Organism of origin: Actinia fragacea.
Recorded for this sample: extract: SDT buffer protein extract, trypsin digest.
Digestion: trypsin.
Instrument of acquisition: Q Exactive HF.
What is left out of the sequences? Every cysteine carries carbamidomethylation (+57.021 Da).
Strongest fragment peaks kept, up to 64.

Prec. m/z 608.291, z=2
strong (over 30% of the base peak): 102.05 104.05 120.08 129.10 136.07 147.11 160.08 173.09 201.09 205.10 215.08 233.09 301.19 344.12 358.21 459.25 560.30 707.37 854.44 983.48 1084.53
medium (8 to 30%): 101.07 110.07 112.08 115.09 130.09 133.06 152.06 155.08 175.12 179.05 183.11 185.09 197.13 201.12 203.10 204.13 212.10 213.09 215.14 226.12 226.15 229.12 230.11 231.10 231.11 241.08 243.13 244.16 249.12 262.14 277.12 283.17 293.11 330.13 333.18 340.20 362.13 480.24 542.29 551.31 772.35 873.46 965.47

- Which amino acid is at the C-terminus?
  Lysine, symbol K.

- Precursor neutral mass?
  With 1.00728 as the proton mass, (m/z − 1.00728) × 2 = 1214.567 Da.

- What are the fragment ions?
  - 147.11: y1
- 204.13: y2
- 301.19: y3
- 358.21: y4
- 459.25: y5
- 560.30: y6
- 707.37: y7
- 854.44: y8
- 983.48: y9
- 1084.53: y10
- 233.09: b2
- 362.13: b3
- 129.10: y1-H2O
- 130.09: y1-NH3
- 283.17: y3-H2O
- 340.20: y4-H2O
- 542.29: y6-H2O
- 965.47: y9-H2O
- 215.08: b2-H2O
- 344.12: b3-H2O
- 205.10: a2
- 155.08: internal GP
- 185.09: internal TT-H2O
- 203.10: internal TT
- 212.10: internal GPG
- 213.09: internal TE-H2O
- 231.10: internal TE
- 231.11: internal FT-H2O
- 249.12: internal FT
- 277.12: internal EF
- 102.05: imm. E
- 104.05: imm. M
- 120.08: imm. F

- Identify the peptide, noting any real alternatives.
    MTEFFTTGPGK (confidence 99%)

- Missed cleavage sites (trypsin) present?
  There are none.

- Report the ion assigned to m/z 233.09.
  For m/z 233.09, the assignment is b2: the first 2 residues (MT), charge 1+.

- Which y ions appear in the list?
  y1, y2, y3, y4, y5, y6, y7, y8, y9 and y10.

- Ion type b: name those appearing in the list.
  b2 and b3.